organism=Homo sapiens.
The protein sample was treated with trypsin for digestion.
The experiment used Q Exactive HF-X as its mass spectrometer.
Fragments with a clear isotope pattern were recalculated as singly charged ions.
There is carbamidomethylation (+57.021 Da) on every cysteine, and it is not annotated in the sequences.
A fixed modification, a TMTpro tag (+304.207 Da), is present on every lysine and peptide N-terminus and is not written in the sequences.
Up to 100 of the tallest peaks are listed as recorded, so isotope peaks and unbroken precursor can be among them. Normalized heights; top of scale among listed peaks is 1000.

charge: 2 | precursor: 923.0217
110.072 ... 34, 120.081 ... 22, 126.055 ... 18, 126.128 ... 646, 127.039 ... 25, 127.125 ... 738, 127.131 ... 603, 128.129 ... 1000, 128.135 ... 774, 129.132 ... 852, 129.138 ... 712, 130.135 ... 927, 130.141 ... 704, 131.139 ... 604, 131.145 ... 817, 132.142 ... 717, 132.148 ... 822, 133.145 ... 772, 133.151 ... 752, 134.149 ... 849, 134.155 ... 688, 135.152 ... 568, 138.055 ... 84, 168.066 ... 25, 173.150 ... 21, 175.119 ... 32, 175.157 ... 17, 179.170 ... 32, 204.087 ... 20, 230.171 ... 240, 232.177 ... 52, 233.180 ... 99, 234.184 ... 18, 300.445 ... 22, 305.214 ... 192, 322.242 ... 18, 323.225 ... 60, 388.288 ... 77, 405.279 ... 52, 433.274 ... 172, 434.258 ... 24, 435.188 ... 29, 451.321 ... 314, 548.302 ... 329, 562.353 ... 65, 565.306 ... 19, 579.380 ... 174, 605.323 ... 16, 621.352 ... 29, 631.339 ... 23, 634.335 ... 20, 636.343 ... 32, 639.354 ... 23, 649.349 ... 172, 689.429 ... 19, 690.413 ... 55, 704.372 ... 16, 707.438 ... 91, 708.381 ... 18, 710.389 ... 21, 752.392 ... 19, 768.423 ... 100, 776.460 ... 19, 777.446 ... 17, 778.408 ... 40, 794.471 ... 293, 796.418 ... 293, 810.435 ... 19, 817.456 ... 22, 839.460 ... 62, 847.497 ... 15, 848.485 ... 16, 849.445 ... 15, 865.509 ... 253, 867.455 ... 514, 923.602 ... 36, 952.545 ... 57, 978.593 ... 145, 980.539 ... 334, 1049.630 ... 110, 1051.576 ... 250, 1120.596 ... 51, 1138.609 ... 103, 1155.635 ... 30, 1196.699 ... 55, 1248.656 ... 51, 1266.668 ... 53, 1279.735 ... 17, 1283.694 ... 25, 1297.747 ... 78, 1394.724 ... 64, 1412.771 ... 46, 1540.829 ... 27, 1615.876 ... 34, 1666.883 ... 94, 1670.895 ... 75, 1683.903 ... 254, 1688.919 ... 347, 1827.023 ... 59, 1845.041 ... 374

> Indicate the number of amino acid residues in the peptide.
11 amino acid residues.

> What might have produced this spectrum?
QDTFALASQQK
ID confidence: 0.99

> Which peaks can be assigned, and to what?
y1 451.321, y2 579.380, y3 707.438, y4 794.471, y5 865.509, y6 978.593, y7 1049.630, y8 1196.699, y9 1297.747, y10 1412.771, b1 433.274, b2 548.302, b3 649.349, b4 796.418, b5 867.455, b6 980.539, b7 1051.576, b8 1138.609, b9 1266.668, b10 1394.724, y2-NH3 562.353, y3-H2O 689.429, y3-NH3 690.413, y4-H2O 776.460, y4-NH3 777.446, y5-H2O 847.497, y5-NH3 848.485, y9-H2O 1279.735, b3-H2O 631.339, b4-H2O 778.408, b5-H2O 849.445, b8-H2O 1120.596, b9-H2O 1248.656, a1 405.279, a3 621.352, a4 768.423, a5 839.460, a6 952.545, prec 1845.041, int. DTFA 435.188, Imm-F 120.081, whole tag 305.214, tag reporter 126.128, tag reporter 127.125, tag reporter 127.131, tag reporter 128.129, tag reporter 128.135, tag reporter 129.132, tag reporter 129.138, tag reporter 130.135, tag reporter 130.141, tag reporter 131.139, tag reporter 131.145, tag reporter 132.142, tag reporter 132.148, tag reporter 133.145, tag reporter 133.151, tag reporter 134.149, tag reporter 134.155, tag reporter 135.152

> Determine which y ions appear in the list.
y1, y2, y3, y4, y5, y6, y7, y8, y9 and y10.